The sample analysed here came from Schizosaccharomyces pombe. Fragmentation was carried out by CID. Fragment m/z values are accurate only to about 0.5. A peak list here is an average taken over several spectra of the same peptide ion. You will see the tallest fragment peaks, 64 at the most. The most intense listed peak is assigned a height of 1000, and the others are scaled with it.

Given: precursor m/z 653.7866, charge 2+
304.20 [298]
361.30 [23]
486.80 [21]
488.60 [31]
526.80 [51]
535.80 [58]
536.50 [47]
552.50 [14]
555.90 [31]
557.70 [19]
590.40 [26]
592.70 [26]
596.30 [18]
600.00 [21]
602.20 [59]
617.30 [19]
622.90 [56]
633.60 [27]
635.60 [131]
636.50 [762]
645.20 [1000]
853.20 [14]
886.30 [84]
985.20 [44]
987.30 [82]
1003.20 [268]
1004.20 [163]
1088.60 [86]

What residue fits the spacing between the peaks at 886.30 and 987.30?
Gap 101.00: threonine (T), residue mass 101.05.

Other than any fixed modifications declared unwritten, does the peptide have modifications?
No, nothing to report.

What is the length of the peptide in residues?
It contains 11 residues.

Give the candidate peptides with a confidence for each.
AFTTNDTHDER, 99%

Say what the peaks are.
{"y2": 304.20, "y7": 886.30, "y8": 987.30, "y9": 1088.60, "b9": 1003.20, "y9-H2O^2": 535.80, "b9-H2O": 985.20, "b9+i": 1004.20}

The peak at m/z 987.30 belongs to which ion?
The identity of the m/z 987.30 peak is y8: the last 8 residues (TNDTHDER), charge 1+.

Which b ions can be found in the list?
b9.